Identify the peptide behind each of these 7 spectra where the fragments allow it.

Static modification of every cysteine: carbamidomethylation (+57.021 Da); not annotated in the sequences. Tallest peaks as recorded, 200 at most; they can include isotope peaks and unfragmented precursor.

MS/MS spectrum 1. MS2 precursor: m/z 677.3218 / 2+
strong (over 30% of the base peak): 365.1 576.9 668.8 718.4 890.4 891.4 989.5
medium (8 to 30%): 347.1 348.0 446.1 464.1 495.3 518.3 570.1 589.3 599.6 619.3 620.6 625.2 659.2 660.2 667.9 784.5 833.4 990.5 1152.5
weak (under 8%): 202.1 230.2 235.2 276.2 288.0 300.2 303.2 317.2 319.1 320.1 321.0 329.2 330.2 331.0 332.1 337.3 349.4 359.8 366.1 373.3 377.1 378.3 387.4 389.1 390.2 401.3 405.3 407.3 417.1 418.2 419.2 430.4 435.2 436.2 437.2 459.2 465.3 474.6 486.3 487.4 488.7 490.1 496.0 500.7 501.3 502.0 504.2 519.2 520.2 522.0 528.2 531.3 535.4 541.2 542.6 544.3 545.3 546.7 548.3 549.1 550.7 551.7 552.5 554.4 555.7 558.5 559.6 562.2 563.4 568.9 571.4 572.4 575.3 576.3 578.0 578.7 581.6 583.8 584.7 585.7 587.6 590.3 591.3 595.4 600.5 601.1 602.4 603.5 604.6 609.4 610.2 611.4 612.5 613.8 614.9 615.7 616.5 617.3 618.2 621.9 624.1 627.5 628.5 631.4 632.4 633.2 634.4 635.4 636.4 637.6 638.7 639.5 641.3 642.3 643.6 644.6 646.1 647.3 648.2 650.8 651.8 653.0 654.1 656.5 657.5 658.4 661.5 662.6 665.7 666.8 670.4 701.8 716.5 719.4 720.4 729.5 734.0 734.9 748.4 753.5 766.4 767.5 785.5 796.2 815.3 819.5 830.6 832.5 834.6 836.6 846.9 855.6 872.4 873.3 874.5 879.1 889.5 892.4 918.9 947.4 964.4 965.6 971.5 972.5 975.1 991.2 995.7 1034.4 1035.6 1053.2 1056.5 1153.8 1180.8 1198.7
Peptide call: not identified

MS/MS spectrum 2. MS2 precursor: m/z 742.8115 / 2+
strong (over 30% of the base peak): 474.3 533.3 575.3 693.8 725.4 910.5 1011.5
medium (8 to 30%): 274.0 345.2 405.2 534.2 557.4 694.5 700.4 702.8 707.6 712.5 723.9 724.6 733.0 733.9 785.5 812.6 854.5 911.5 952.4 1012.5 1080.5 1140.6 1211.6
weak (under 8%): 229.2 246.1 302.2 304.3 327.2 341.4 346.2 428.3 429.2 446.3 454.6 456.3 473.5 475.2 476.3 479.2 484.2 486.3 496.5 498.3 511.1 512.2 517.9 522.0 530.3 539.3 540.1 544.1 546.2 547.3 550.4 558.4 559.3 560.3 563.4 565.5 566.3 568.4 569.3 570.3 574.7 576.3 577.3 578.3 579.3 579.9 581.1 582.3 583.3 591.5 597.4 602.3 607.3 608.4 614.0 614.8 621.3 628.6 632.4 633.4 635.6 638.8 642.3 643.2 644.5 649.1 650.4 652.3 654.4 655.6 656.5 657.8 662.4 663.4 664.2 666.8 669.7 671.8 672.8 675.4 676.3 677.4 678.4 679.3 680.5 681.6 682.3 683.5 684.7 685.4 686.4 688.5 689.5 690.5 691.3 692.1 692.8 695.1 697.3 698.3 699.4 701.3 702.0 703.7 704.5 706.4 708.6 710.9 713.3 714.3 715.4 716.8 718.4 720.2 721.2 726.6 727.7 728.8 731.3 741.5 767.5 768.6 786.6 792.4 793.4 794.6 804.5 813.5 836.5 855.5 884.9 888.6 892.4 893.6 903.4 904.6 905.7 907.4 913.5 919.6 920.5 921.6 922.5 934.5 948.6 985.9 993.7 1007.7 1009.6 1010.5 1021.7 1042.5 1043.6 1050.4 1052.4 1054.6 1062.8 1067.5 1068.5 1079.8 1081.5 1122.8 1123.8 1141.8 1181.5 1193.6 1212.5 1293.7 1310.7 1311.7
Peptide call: no reliable match

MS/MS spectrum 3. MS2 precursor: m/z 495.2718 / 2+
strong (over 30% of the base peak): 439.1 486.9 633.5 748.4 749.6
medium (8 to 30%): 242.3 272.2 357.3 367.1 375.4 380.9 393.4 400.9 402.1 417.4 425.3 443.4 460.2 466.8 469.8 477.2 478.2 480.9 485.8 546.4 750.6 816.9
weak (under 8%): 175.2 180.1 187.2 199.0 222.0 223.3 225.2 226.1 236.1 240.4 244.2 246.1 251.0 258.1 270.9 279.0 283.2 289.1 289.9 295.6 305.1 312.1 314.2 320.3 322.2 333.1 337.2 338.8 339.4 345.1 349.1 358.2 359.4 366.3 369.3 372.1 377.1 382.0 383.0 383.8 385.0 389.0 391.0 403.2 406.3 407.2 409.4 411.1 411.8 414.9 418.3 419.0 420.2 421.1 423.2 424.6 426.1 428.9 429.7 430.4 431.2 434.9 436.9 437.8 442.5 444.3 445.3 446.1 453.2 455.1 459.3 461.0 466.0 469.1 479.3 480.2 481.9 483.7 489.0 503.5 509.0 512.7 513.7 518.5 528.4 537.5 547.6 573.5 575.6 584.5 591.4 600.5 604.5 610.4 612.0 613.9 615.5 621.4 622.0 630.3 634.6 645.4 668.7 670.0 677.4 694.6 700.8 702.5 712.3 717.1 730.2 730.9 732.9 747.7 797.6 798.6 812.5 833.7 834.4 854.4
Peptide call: LKDSEKNR - fairly confident, 90%
Calculated mass: 988.5302 Da
Bonds covered: 5 of 7
Residues the ladder does not order: K6-R8
Marked peaks: 748.4 is y6, 439.1 is y7++, 633.5 is y5, 749.6 is y6 iso1, 242.3 is b2, 357.3 is b3, 546.4 is y4, 417.4 is y3, 272.2 is y2-NH3, 634.6 is y5 iso1, 358.2 is b3 iso1, 797.6 is b7-H2O, 547.6 is y4 iso1, 528.4 is y4-H2O, 418.3 is y3 iso1, 798.6 is b7-H2O iso1

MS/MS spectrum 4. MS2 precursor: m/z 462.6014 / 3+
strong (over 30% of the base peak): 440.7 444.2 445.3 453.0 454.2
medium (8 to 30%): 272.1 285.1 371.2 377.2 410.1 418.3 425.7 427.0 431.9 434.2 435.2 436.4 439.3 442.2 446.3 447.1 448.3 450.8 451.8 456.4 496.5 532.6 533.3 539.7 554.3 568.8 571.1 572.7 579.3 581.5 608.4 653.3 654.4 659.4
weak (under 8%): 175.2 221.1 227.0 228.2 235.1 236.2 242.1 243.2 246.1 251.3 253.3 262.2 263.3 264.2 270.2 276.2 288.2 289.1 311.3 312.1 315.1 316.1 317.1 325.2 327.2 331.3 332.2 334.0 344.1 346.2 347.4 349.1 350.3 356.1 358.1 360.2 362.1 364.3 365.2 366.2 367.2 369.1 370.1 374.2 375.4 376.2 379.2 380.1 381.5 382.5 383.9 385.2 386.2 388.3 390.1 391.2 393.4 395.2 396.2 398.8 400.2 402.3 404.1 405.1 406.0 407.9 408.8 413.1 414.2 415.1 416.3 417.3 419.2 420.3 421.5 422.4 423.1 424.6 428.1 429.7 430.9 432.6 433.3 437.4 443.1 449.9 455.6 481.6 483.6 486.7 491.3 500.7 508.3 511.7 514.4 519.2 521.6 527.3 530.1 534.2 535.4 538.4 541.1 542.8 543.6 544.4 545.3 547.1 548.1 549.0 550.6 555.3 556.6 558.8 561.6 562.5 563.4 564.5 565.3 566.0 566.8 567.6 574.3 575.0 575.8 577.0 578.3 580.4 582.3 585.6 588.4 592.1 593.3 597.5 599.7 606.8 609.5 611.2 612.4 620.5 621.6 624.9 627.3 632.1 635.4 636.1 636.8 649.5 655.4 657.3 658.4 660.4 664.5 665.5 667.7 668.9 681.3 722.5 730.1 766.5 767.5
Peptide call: none found

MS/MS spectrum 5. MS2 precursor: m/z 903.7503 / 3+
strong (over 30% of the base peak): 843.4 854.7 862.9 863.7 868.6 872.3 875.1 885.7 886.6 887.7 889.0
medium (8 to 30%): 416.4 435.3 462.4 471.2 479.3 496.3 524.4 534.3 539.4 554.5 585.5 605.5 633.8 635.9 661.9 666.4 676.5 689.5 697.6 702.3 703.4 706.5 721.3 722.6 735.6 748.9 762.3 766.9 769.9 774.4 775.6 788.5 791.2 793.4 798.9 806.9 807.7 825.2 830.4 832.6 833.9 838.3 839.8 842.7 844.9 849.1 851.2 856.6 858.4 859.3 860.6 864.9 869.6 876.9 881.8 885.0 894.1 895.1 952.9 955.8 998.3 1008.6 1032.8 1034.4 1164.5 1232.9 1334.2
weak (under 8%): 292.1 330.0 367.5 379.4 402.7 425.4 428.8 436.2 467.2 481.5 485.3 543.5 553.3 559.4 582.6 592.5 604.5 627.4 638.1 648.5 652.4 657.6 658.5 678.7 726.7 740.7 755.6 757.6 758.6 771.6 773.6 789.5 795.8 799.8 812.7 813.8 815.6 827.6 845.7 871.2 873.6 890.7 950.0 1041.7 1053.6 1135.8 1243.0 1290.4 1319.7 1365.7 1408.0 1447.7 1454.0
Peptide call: unknown

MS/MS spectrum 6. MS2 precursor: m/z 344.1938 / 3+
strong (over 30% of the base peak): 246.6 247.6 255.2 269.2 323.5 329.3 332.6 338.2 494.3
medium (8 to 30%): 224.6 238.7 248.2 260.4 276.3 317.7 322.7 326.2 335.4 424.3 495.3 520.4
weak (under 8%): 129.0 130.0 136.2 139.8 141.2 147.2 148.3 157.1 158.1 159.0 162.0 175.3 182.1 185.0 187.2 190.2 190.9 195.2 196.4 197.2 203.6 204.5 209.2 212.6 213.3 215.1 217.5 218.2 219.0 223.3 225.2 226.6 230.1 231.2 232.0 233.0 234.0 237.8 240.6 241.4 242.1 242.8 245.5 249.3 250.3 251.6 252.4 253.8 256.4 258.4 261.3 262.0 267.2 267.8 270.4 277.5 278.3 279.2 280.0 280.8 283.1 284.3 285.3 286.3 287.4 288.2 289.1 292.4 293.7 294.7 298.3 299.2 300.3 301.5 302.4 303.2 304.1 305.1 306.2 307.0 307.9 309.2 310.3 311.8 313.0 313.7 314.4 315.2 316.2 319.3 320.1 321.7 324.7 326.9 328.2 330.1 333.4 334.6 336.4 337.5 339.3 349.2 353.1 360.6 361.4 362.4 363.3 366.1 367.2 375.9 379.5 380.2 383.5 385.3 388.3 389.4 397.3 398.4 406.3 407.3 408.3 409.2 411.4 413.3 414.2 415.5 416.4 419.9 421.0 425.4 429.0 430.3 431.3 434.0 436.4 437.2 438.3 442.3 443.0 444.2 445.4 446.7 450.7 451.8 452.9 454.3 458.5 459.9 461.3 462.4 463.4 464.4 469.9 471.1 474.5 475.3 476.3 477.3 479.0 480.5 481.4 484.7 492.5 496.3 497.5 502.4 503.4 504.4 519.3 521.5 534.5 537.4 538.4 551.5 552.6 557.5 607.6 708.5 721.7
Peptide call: none found

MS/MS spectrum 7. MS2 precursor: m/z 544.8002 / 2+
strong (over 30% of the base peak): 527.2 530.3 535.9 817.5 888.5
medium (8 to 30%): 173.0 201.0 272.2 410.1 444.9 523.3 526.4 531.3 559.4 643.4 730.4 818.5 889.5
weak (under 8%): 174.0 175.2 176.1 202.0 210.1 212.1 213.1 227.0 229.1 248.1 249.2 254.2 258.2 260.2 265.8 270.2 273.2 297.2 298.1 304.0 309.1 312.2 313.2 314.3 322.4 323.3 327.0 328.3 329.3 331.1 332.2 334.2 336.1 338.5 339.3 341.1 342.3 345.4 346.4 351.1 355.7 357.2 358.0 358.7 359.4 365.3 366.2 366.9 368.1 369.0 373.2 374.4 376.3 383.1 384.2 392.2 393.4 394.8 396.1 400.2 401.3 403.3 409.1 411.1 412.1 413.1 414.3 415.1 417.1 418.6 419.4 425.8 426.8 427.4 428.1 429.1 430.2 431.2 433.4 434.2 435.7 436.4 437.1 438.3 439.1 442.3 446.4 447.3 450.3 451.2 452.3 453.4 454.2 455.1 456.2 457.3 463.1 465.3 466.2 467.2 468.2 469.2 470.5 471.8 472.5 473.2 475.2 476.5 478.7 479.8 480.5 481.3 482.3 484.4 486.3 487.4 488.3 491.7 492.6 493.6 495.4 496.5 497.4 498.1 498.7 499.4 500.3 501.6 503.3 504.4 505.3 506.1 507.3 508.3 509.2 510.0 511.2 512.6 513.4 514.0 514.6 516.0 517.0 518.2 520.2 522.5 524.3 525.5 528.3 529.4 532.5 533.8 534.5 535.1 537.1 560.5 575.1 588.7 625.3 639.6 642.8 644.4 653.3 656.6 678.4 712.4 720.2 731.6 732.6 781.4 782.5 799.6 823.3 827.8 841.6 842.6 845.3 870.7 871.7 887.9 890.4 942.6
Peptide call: unassigned

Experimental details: The sample under study is from Mus musculus. Enzymatic digestion was performed using trypsin. Measurements were performed with LTQ Orbitrap as the instrument. The fragment scans are low resolution (about ±0.5 m/z).